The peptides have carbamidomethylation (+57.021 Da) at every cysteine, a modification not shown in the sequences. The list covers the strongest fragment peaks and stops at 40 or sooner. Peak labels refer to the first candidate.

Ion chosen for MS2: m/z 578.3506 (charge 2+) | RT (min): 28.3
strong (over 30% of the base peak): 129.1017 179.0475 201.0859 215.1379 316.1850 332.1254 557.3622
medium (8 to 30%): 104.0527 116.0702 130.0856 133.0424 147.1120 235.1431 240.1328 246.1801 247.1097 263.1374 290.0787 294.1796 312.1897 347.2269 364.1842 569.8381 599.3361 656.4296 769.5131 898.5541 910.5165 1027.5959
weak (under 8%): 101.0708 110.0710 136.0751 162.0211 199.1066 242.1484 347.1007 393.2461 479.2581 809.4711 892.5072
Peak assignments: y1-H2O 129.10; y5 557.36; y8 898.55; y1 147.11; y9 1027.60; b5 599.34; b2-H2O 240.13; y6 656.43; y3 347.23; y2 246.18; internal PIT 312.19; y1-NH3 130.09; internal PIT-H2O 294.18; y7 769.51; p-NH3++ 569.84; b8 910.52; b7 809.47; b8-H2O 892.51
Peptide matches:
- KEEIVPITVK, probability 99%
Share of listed intensity explained: 44%
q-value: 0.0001
Neutral mass: 1154.687 Da
Stretches of unproven order: P6-I7

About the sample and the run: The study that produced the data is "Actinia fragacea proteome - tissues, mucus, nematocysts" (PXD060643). Taxon: Actinia fragacea. Experimental condition: extract: SDT buffer protein extract, trypsin digest. The protease used was trypsin. MS2 spectra: HCD, acquired on Q Exactive HF.